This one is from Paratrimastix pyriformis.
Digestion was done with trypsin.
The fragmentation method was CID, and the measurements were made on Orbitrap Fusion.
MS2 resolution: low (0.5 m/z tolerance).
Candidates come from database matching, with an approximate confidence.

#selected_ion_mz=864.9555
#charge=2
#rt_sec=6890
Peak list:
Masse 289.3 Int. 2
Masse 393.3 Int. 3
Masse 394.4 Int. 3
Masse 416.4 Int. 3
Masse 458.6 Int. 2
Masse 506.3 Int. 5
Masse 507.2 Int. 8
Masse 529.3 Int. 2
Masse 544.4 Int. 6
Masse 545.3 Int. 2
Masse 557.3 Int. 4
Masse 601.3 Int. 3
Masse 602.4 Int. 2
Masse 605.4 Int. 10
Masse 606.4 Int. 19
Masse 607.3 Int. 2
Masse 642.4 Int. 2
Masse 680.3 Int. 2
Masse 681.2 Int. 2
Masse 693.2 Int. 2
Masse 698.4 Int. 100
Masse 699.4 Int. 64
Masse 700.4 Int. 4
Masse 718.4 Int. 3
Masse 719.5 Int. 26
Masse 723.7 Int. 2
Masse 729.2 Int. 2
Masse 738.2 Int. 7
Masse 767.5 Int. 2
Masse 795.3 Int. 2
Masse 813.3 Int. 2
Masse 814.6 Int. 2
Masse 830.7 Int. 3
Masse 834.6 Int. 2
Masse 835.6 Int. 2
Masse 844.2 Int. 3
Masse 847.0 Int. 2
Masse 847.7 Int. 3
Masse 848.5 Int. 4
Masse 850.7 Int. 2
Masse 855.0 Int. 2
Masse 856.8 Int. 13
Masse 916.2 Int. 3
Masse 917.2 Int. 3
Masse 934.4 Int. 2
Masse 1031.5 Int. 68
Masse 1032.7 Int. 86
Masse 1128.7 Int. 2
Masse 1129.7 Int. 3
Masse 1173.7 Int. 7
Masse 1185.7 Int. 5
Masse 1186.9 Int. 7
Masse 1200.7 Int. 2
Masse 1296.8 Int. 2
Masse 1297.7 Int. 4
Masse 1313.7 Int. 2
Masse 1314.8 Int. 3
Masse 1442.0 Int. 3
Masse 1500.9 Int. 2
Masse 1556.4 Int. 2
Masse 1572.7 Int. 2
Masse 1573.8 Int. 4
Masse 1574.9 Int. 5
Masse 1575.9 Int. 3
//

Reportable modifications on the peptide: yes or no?
Yes. Mods: a TMT 6/10/11-plex tag on the N-terminus.

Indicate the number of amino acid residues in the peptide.
Residue count: 14.

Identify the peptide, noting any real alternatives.
1. (tmt)-WQGPFADPAQGLGR (confidence 0.99)

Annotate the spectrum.
698.4,y7 or b4
1031.5,y10
856.8,p-NH3(2+)
544.4,b2
1185.7,y12
416.4,b1
545.3,b2 M+1